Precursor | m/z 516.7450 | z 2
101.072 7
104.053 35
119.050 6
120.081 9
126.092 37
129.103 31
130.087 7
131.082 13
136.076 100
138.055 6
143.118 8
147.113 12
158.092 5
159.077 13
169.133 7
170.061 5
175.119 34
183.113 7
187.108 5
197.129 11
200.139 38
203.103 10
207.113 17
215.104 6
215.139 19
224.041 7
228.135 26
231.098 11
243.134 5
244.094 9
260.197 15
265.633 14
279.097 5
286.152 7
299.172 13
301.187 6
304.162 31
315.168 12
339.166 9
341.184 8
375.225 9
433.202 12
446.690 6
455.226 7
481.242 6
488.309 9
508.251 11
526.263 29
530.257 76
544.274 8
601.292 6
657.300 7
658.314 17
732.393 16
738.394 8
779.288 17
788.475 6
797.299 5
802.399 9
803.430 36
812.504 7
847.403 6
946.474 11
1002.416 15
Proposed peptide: TEFLYM[+15.9949]GR, 75%
Peak annotations: y(1) at 175.119; y(6) at 802.399; b(2) at 231.098; y(1)-NH3 at 158.092; y(6)-CH4SO at 738.394; a(2) at 203.103; M immonium at 104.053; F immonium at 120.081; Y immonium at 136.076

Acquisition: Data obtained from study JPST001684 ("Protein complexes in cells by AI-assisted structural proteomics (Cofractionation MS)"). Taxon: Bacillus subtilis subsp. subtilis str. 168. Sample conditions: strain: 168. Protease used: trypsin. Data were collected on Q Exactive.